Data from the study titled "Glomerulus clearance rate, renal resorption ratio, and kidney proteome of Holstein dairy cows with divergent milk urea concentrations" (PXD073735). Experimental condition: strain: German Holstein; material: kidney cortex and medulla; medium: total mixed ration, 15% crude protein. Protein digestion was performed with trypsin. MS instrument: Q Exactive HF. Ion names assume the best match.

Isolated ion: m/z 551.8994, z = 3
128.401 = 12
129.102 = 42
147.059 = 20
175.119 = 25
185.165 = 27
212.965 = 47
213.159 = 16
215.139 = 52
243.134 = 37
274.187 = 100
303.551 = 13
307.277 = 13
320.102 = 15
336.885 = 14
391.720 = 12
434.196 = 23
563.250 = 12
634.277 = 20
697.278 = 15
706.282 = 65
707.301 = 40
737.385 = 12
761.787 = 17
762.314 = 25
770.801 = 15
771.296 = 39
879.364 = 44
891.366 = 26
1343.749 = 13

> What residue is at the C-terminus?
The residue is arginine (R).

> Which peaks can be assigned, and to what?
mz,ion
175.119,y1
274.187,y2
879.364,y8
706.282,y12++
770.801,y13++
243.134,b2
697.278,y12-H2O++
215.139,a2

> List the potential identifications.
IEC[+71.0371]DDKGDGSC[+71.0371]DVR
Confidence: firm
Could also be: none in contention

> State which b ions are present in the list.
b2.

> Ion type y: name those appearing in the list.
y1, y2, y8, y12 and y13.

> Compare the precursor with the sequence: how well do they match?
Using the theoretical m/z of 551.8996, one obtains an error of -0.4 ppm.